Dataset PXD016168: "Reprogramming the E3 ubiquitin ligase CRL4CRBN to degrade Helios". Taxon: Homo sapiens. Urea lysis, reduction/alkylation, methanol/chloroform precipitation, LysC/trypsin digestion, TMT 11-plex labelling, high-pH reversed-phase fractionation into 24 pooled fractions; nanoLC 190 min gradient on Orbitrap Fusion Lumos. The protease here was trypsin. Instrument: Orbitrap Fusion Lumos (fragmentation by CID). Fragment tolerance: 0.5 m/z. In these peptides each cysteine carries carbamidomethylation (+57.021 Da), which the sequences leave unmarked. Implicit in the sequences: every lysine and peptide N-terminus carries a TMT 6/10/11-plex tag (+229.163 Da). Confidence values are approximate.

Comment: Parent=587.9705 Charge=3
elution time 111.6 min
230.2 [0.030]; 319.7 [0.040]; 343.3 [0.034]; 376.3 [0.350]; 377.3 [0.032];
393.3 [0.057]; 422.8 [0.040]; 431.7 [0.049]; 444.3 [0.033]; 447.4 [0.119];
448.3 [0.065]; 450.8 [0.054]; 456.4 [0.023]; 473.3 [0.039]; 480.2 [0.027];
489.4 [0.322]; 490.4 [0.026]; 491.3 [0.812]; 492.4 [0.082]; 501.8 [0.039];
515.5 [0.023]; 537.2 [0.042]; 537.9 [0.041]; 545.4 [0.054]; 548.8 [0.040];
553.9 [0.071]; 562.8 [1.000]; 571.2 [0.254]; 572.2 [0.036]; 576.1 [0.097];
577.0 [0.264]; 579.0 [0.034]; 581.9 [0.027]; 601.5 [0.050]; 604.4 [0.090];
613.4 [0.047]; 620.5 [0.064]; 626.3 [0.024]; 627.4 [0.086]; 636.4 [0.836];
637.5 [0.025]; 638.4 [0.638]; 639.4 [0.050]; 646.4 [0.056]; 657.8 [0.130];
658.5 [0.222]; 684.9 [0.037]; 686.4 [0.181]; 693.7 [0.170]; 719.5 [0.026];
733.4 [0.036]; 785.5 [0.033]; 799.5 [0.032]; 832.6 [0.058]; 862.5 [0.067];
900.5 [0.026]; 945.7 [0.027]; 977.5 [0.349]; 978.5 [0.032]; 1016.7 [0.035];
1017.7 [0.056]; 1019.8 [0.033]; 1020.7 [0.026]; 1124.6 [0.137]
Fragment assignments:
mz,ion
376.3,y1 +K
491.3,y2 +D
638.4,y3 +F
785.5,y4 +F
393.3,y4^2+
900.5,y5 +D
450.8,y5^2+
515.5,y6^2+ +E
444.3,b2 +DV
545.4,b3 +T
646.4,b4 +T
733.4,b5 +S
862.5,b6 +E
431.7,b6^2+
977.5,b7 +D
489.4,b7^2+
1124.6,b8 +F
562.8,b8^2+
636.4,b9^2+ +F
693.7,b10^2+ +D
473.3,y2-H2O
620.5,y3-H2O
627.4,b9-H2O^2+
377.3,y1 13C
492.4,y2 13C
639.4,y3 13C
978.5,b7 13C
Candidate: DVTTSEDFFDK, near certain, 99%
Modifications: only the fixed ones
Mass error: +1.3 ppm
Matched intensity: 69%
Bond coverage: 9 of 10
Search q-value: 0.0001
Species: Homo sapiens
Observed mass: 1760.890 Da
Residues whose order the peaks leave open: D1-V2